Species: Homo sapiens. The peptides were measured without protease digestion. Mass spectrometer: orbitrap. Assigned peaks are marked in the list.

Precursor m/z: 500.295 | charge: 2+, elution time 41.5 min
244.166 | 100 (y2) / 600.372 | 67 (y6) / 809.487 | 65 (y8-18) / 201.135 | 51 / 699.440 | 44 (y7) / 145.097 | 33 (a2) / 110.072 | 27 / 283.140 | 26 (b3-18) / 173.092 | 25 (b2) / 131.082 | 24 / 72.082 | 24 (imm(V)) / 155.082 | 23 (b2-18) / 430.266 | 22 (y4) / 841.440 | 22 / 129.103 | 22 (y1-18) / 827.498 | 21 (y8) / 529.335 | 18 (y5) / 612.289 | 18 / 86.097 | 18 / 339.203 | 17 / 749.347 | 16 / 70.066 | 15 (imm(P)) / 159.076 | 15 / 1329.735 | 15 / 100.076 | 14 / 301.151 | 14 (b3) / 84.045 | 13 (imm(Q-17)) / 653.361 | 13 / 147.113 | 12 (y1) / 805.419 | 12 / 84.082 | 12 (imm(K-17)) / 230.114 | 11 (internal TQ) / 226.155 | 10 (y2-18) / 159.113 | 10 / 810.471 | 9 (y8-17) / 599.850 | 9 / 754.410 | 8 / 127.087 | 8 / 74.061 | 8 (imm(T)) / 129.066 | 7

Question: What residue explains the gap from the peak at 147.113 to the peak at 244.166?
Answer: A gap of 97.053 fits proline (P), residue mass 97.053.

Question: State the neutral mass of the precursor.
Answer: From (m/z − 1.00728) × 2 we get 998.575 Da.

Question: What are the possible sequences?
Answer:
1. ATQVAVSVPK 0.99